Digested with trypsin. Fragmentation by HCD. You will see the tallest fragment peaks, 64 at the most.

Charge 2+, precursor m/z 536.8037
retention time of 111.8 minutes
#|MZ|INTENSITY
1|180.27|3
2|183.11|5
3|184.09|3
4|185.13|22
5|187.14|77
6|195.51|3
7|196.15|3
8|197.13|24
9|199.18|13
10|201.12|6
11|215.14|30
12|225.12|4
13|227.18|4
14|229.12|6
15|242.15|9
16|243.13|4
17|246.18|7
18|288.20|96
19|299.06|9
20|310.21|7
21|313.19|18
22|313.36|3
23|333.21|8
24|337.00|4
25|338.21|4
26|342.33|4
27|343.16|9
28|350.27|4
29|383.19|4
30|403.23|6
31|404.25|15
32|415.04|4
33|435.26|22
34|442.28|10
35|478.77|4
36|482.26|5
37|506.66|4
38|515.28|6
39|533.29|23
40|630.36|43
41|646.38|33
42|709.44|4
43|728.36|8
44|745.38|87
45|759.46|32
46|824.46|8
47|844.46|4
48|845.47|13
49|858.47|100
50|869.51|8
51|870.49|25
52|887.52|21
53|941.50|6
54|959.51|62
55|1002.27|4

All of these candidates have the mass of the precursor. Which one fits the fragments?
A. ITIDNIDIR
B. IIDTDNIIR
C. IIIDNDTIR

ITIDNIDIR, candidate A. Ion types: b and y; matched: 7 for A, 4 for B and 3 for C.

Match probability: 99%
Matched peaks: y2 (288.20) | y3 (403.23) | y5 (630.36) | y6 (745.38) | y7 (858.47) | y8 (959.51) | b2 (215.14) | y6-NH3 (728.36) | y8-H2O (941.50) | b2-H2O (197.13) | b3-H2O (310.21) | a2 (187.14) | int ID-CO (201.12) | int ID (229.12) | int IDN (343.16)
Further peaks fit a co-eluting peptide: ALQLLEASVK (2+), giving b2 (185.13) | y2 (246.18) | b3 (313.19) | y3 (333.21) | y4 (404.25) | y5 (533.29) | y6 (646.38) | y7 (759.46) | y8 (887.52)